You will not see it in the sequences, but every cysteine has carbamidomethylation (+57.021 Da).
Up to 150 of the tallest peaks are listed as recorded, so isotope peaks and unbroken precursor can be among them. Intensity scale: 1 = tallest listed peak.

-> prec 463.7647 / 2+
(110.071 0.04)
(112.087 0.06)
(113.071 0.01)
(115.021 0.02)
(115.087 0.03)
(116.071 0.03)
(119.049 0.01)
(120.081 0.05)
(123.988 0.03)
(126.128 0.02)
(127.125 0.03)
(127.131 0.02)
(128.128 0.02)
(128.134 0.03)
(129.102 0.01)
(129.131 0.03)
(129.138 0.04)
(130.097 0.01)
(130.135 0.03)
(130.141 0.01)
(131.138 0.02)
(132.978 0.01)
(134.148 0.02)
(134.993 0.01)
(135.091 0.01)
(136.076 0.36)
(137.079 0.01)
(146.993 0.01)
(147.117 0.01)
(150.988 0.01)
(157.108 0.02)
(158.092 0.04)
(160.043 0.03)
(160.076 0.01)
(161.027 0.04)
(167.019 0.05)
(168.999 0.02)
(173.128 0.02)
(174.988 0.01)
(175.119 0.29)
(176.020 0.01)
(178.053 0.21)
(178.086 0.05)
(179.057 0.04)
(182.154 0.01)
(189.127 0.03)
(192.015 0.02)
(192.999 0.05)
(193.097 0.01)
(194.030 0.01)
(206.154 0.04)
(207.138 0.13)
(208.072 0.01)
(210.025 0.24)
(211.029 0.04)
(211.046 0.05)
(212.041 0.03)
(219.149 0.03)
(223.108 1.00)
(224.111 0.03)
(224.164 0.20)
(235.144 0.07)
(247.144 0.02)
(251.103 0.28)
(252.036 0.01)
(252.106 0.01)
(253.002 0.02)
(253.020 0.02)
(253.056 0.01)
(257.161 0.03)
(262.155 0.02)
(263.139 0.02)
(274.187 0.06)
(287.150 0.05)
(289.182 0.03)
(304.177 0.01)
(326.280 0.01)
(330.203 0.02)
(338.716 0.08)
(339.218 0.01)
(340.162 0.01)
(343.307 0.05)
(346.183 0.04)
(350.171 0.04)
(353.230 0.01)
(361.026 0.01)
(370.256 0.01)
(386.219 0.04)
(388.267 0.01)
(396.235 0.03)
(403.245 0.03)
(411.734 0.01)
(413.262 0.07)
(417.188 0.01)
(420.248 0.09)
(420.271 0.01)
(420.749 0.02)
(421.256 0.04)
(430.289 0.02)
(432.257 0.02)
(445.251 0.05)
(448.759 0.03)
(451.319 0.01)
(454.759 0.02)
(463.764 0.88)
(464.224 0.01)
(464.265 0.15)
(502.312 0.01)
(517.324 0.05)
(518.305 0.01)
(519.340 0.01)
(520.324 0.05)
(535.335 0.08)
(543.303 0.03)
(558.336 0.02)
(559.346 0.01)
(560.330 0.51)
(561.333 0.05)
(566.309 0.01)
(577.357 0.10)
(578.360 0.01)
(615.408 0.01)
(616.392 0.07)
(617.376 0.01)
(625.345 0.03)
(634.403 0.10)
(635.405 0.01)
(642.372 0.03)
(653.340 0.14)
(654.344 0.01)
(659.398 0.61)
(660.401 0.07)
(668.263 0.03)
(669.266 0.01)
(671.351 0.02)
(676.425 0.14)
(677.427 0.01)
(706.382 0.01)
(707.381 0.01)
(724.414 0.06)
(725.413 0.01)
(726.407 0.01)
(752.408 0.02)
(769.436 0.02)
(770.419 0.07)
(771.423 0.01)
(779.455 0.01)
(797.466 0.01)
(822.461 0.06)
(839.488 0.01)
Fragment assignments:
* 175.119 = y1
* 274.187 = y2
* 430.289 = y3
* 577.357 = y4
* 289.182 = y4(2+)
* 676.425 = y5
* 338.716 = y5(2+)
* 839.488 = y6
* 420.248 = y6(2+)
* 251.103 = b2
* 350.171 = b3
* 653.340 = b5
* 752.408 = b6
* 157.108 = y1-H2O
* 158.092 = y1-NH3
* 257.161 = y2-NH3
* 413.262 = y3-NH3
* 559.346 = y4-H2O
* 560.330 = y4-NH3
* 659.398 = y5-NH3
* 330.203 = y5-NH3(2+)
* 822.461 = y6-NH3
* 411.734 = y6-NH3(2+)
* 223.108 = a2
* 625.345 = a5
* 724.414 = a6
* 454.759 = precursor-H2O(2+)
* 463.764 = precursor(2+)
* 219.149 = int(VF-CO)
* 235.144 = int(YV-CO)
* 247.144 = int(VF)
* 263.139 = int(YV)
* 304.177 = int(FR)
* 403.245 = int(VFR)
* 502.312 = int(VFRV)
* 566.309 = int(YVFR)
* 112.087 = imm R-NH3
* 120.081 = imm F
* 136.076 = imm Y
* 137.079 = imm Y isotope
* 224.111 = a2 isotope
* 252.106 = b2 isotope
* 339.218 = y5(2+) isotope
* 420.749 = y6(2+) isotope
* 464.265 = precursor(2+) isotope
* 561.333 = y4-NH3 isotope
* 578.360 = y4 isotope
* 654.344 = b5 isotope
* 660.401 = y5-NH3 isotope
* 677.427 = y5 isotope
* 725.413 = a6 isotope
Best candidate: SYVFRVR
Assignment confidence: confident
Modified residues: none | Formula: C43H67N13O10 | Theoretical neutral mass: 925.5134 Da | Error: +1.6 ppm | Matched intensity: 65% | Backbone bonds with an ion: 6 of 6 | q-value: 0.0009

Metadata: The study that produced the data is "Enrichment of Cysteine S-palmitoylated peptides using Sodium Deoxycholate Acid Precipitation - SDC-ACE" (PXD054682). Organisms in this study: Acyrthosiphon pisum and Mus musculus. Sample conditions: material: tissue membrane protein fraction (pooled TMT mix of six tissues); tmt channels: kidney, heart, brain, liver, brown adipose tissue, white adipose tissue (2 replicates each), tissue mixture; extract: SDC-ACE enriched de-palmitoylated peptides; method: TMTpro labelling, high pH RP fractionation, Orbitrap Exploris 480, HCD; fraction: high pH fraction 01. Enzyme: trypsin. The data were collected using HCD fragmentation.